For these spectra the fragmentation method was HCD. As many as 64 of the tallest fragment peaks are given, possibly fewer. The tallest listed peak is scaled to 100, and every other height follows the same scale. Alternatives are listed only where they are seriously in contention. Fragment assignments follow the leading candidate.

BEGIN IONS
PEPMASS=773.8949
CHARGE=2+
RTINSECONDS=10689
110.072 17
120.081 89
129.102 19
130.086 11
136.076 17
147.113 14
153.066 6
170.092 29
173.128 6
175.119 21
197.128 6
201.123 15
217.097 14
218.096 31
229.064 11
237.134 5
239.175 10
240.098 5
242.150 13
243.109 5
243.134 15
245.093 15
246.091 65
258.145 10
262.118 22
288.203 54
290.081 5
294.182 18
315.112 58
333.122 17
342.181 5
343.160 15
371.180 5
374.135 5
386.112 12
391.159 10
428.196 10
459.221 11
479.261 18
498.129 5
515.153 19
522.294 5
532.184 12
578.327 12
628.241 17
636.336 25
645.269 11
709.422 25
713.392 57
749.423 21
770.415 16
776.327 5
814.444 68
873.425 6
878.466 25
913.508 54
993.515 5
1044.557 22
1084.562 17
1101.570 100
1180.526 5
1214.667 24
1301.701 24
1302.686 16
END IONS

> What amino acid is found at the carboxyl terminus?
R, that is, arginine.

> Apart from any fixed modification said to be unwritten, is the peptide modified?
No, none.

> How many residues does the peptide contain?
Residues: 14.

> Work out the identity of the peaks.
internal-SL-CO 173.128, y1 175.119, internal-PV 197.128, internal-SL 201.123, a2 218.096, b2-NH3 229.064, b2 246.091, internal-SLG 258.145, y2 288.203, b3-H2O 315.112, b3 333.122, internal-NDL 343.160, b4-H2O 428.196, y6 713.392, y7 814.444, y8 913.508, y9 1044.557, y10 1101.570, y11 1214.667, y12 1301.701

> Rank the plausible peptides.
#1 NMSLGMVTPVNDLR	0.90

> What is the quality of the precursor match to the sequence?
That is an error of +7.1 ppm, since the calculated m/z is 773.8894.

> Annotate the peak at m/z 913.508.
You are looking at y8 at m/z 913.508, which corresponds to the last 8 residues (VTPVNDLR), charge 1+.

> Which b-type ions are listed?
b2 and b3.